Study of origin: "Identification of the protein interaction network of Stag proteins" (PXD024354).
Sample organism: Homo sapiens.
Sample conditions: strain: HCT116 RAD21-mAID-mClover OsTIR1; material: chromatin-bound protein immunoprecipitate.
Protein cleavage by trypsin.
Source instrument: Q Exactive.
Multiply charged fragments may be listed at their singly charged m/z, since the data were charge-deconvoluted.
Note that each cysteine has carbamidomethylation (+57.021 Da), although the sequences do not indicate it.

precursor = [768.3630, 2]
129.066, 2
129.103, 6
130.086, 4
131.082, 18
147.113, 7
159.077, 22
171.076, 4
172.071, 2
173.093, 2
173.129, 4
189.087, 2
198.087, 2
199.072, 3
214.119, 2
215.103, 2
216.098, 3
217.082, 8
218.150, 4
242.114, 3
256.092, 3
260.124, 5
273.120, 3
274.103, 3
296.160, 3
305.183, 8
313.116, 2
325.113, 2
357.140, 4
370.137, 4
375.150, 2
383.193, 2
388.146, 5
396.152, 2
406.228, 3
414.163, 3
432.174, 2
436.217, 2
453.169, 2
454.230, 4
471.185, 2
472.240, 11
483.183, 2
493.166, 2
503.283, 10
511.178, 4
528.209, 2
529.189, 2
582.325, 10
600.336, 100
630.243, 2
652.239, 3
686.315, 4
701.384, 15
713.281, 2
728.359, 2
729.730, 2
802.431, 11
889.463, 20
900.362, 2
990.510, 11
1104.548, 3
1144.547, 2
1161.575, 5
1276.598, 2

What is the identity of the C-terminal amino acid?
Lysine, written K.

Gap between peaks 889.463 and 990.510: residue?
Between the peaks lies a gap of 101.047, matching threonine (T), for which the residue mass is 101.048.

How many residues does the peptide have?
The peptide is 16 residues long.

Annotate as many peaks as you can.
147.113  y1+ +K
218.150  y2+ +A
305.183  y3+ +S
406.228  y4+ +T
503.283  y5+ +P
600.336  y6+ +P
701.384  y7+ +T
802.431  y8+ +T
889.463  y9+ +S
990.510  y10+ +T
1104.548  y11+ +N
1161.575  y12+ +G
1276.598  y13+ +D
159.077  b2+ +SA
260.124  b3+ +T
375.150  b4+ +D
432.174  b5+ +G
129.103  y1-H2O+
130.086  y1-NH3+
582.325  y6-H2O+
1144.547  y12-NH3+
242.114  b3-H2O+
357.140  b4-H2O+
414.163  b5-H2O+
528.209  b6-H2O+
529.189  b6-NH3+
630.243  b7-NH3+
131.082  a2+
171.076  int TS-H2O
172.071  int GN
173.093  int AT
189.087  int TS
198.087  int NT-H2O
199.072  int TD-H2O
216.098  int NT
217.082  int TD
256.092  int TDG-H2O
273.120  int GNT
274.103  int TDG
296.160  int TPP
383.193  int PPTS
388.146  int TDGN
454.230  int PPTSA

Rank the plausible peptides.
SATDGNTSTTPPTSAK
Confidence in the match: 99%
Other contenders: none in contention

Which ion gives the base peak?
The peak at m/z 600.336 belongs to y6+, i.e. the last 6 residues (PPTSAK), charge 1+.

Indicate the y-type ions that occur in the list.
y1, y2, y3, y4, y5, y6, y7, y8, y9, y10, y11, y12 and y13.

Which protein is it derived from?
Cullin-4B (CUL4B, Q13620), residues 40 to 55.